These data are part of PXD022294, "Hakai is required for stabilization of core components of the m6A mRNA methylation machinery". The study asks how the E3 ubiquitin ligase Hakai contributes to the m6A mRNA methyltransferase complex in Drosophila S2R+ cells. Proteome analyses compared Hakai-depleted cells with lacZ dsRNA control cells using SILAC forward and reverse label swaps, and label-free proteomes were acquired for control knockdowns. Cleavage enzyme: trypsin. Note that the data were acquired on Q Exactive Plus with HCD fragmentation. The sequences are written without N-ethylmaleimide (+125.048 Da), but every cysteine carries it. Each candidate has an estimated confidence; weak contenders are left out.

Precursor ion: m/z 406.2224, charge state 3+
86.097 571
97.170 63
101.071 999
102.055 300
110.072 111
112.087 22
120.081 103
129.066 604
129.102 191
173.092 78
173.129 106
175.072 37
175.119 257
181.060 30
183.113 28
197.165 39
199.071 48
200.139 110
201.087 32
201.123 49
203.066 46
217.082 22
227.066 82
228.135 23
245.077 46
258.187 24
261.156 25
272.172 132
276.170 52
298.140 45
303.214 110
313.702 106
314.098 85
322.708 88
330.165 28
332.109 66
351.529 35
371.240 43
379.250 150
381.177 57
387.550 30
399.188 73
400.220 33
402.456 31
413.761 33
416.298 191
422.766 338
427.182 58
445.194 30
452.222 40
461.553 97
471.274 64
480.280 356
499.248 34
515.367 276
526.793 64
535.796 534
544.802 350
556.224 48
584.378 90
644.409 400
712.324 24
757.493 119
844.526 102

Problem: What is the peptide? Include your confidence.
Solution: GAEDSLEVLKR
Chance of being right: 99%
Lower-ranked matches: none found

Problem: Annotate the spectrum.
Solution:
  86.097 L/I immonium
  101.071 a2
  102.055 E immonium
  112.087 R-NH3 immonium
  129.066 b2
  173.092 internal-AE-CO
  173.129 internal-SL-CO
  175.072 internal-DS-CO
  175.119 y1
  183.113 internal-SL-H2O
  200.139 y3-NH3++
  201.087 internal-AE
  201.123 internal-SL
  203.066 internal-DS
  217.082 internal-ED-CO
  227.066 internal-ED-H2O
  245.077 internal-ED
  258.187 y4++
  303.214 y2
  313.702 y5-H2O++
  314.098 internal-EDS-H2O
  322.708 y5++
  330.165 internal-SLE
  332.109 internal-EDS
  379.250 y6++
  400.220 prec-H2O+++
  413.761 y7-H2O++
  416.298 y3
  422.766 y7++
  445.194 internal-EDSL
  471.274 y8-H2O++
  480.280 y8++
  515.367 y4
  535.796 y9-H2O++
  544.802 y9++
  644.409 y5
  757.493 y6
  844.526 y7

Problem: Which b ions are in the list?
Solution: b2.